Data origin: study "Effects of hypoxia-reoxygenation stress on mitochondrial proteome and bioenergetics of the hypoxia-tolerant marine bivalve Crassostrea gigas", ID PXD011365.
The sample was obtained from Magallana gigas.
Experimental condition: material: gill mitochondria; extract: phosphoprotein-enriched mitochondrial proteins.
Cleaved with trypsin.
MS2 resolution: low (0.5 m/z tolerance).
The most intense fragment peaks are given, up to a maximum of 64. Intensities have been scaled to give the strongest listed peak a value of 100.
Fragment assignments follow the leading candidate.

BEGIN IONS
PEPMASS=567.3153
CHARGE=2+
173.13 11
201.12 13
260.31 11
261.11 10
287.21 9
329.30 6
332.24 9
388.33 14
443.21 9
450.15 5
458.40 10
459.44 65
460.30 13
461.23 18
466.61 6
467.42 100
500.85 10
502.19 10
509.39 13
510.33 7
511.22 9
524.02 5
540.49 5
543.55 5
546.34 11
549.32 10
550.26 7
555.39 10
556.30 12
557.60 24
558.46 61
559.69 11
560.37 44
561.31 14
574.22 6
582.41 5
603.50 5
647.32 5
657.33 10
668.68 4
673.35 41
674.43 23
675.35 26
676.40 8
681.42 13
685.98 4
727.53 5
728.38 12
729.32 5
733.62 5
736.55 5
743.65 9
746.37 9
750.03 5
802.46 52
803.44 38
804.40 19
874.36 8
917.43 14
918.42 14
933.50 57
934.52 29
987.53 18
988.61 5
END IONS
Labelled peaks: [(260.31, "y2 +LK"), (388.33, "y3 +Q"), (459.44, "y4 +A"), (560.37, "y5 +T"), (673.35, "y6 +L"), (802.46, "y7 +E"), (933.50, "y8 +M"), (467.42, "y8^2+"), (524.02, "y9^2+ +L"), (201.12, "b2 +SL"), (332.24, "b3 +M"), (461.23, "b4 +E"), (574.22, "b5 +L"), (675.35, "b6 +T"), (746.37, "b7 +A"), (874.36, "b8 +Q"), (987.53, "b9 +L"), (443.21, "b4-18"), (556.30, "b5-18"), (657.33, "b6-18"), (728.38, "b7-18"), (173.13, "a2"), (546.34, "a5"), (647.32, "a6"), (558.46, "precursor-18^2+"), (460.30, "y4 isotope"), (561.31, "y5 isotope"), (674.43, "y6 isotope"), (676.40, "b6 isotope"), (729.32, "b7-18 isotope"), (934.52, "y8 isotope"), (988.61, "b9 isotope")]
Suggested sequence: SLMELTAQLK (secure)
Modified residues: none; Calculated mass: 1132.6162 Da; Error: -0.1 ppm; Intensity explained: 70%; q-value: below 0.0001; Order not shown by the fragments: none